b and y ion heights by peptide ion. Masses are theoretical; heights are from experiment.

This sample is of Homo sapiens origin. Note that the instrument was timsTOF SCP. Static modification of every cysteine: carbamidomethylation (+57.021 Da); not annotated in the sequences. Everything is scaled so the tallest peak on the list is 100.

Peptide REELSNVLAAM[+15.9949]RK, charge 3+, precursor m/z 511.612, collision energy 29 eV
286.151 62 b2
353.207 58 y6++
402.742 46 y7++
415.194 33 b3
450.249 26 y3
521.286 35 y4
528.278 39 b4
592.324 100 y5
615.310 44 b5
624.342 73 y11++
705.408 34 y6
729.353 42 b6
804.476 42 y7
828.421 54 b7

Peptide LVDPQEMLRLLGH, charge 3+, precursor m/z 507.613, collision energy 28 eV
328.187 70 b3
439.266 100 y4
484.771 67 y8++
548.800 71 y9++
553.298 48 b5
595.367 51 y5
597.327 72 y10++
598.329 44 b10++
654.840 68 y11++
704.374 69 y12++
708.452 24 y6
839.492 55 y7
968.535 26 y8
1096.593 19 y9
1308.734 5 b11

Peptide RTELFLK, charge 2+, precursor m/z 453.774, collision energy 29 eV
387.199 99 b3
407.265 53 y3
500.283 100 b4
520.349 15 y4
647.351 17 b5
760.435 28 b6

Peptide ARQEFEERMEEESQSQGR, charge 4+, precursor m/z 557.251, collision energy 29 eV
360.199 55 y3
447.231 77 y4
485.247 24 b4
575.290 22 y5
632.315 78 b5
653.796 71 b10++
718.317 62 b11++
782.838 100 b12++
826.354 55 b13++

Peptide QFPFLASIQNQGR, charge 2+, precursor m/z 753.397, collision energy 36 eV
276.134 100 b2
360.199 40 y3
474.242 61 y4
520.255 43 b4
602.300 63 y5
633.340 34 b5
704.377 50 b6
715.385 24 y6
791.409 45 b7
802.417 83 y7
873.454 49 y8
986.538 79 y9
1133.606 37 y10
1230.659 47 y11